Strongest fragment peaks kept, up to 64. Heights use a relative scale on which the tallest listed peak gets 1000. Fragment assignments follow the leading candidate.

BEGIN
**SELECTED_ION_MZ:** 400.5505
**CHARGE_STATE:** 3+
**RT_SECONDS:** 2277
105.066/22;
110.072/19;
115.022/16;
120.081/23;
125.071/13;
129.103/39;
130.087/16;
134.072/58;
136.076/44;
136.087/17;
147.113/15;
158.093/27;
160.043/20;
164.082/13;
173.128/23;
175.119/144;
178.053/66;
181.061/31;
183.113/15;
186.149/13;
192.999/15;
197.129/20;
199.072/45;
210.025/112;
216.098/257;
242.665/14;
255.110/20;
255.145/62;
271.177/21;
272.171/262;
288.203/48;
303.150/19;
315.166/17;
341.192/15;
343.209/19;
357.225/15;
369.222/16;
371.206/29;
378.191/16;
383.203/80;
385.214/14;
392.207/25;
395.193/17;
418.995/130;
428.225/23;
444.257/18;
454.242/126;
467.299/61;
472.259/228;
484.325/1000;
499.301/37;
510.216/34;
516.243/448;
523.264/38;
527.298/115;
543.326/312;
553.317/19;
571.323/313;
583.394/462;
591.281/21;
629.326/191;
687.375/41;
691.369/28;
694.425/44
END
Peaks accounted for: 175.119 y1 +R, 272.171 y2 +P, 516.243 y4 +DE, 629.326 y5 +L, 315.166 y5²⁺, 371.206 b3 +DRV, 472.259 b4 +T, 571.323 b5 +V, 158.093 y1-NH3, 255.145 y2-NH3, 383.203 y3-H2O, 255.110 b2-NH3, 454.242 b4-H2O, 553.317 b5-H2O, 343.209 a3, 444.257 a4, 543.326 a5, 357.225 int(RVT)
Top hit: DRVTVLDEPR
ID confidence: confident
Modifications: none
Chemical formula: C50H86N16O18
Error: -0.8 ppm
Backbone bonds with an ion: 6 of 9
Protein match: N-acetylglucosaminylphosphatidylinositol deacetylase (CHLRE_06g300100v5, A0A2K3DQW6)
Species: Chlamydomonas reinhardtii
Observed mass: 1198.630 Da
Order not fixed by the main ion series: D1-V3, D7-E8

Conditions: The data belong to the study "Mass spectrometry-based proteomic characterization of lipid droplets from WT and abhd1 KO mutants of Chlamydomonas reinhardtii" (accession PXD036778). Sample species: Chlamydomonas reinhardtii. Conditions of this sample: material: isolated lipid droplets; treatment: nitrogen starvation; genotype: abhd1-1 knockout. Proteins were proteolysed with trypsin. Instrument | Q Exactive HF.